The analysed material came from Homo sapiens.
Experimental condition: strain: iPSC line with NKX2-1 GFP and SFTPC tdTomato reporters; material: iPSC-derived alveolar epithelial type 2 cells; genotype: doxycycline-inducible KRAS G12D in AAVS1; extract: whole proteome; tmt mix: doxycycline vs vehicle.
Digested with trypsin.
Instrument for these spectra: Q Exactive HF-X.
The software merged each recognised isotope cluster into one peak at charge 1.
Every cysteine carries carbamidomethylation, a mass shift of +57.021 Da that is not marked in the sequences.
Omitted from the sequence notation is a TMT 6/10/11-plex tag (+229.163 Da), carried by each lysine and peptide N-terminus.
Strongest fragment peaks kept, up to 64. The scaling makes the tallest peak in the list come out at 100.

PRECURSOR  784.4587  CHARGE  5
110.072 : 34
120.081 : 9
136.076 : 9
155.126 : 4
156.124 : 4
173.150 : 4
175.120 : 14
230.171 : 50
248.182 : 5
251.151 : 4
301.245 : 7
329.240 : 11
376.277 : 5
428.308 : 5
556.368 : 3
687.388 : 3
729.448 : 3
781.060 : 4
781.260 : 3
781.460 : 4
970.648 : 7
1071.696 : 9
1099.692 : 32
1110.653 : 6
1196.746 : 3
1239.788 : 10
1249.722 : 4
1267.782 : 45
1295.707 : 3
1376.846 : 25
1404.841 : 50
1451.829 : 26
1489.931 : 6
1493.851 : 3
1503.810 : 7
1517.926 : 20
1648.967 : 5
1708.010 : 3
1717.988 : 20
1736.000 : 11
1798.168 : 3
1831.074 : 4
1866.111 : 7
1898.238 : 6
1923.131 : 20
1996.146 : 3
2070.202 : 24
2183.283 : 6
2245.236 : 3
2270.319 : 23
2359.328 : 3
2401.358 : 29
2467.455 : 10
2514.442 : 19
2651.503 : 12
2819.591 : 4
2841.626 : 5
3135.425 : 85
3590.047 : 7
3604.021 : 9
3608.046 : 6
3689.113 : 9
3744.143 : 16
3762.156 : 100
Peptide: VVQGKEPAHLMSLFGGKPMIIYKGGTSR
Posterior probability: 0.99
Next best: none close
PTMs: only the fixed ones
Chemical formula: C167[13C]16H301N41[15N]4O44S2
Theoretical neutral mass: 3917.2559 Da
Precursor mass error: +0.3 ppm
Bond coverage: 17 of 27
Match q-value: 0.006
Taxon: Homo sapiens
Residues the ladder does not order: G4-K5, G16-K17, P18-I20, I21-S27
What each peak is: y1+ = 175.12, y8+ = 1110.65, y11+ = 1451.83, y13+ = 1866.11, y14+ = 1923.13, y15+ = 2070.20, y16+ = 2183.28, y17+ = 2270.32, y18+ = 2401.36, y19+ = 2514.44, y20+ = 2651.50, y22+ = 2819.59, y27+ = 3590.05, b1+ = 329.24, b2+ = 428.31, b3+ = 556.37, b5+ = 970.65, b6+ = 1099.69, b7+ = 1196.75, b8+ = 1267.78, b9+ = 1404.84, b10+ = 1517.93, b11+ = 1648.97, b12+ = 1736.00, b14+ = 1996.15, b17+ = 2467.46, b27+ = 3744.14, b12-H2O+ = 1717.99, b13-H2O+ = 1831.07, a1+ = 301.25, a6+ = 1071.70, a8+ = 1239.79, a9+ = 1376.85, a10+ = 1489.93, a12+ = 1708.01, parent-NH3^5 = 781.06, internal HL = 251.15, imm H = 110.07, imm F = 120.08, imm Y = 136.08, whole tag = 230.17, parent-NH3^5 iso1 = 781.26, parent-NH3^5 iso2 = 781.46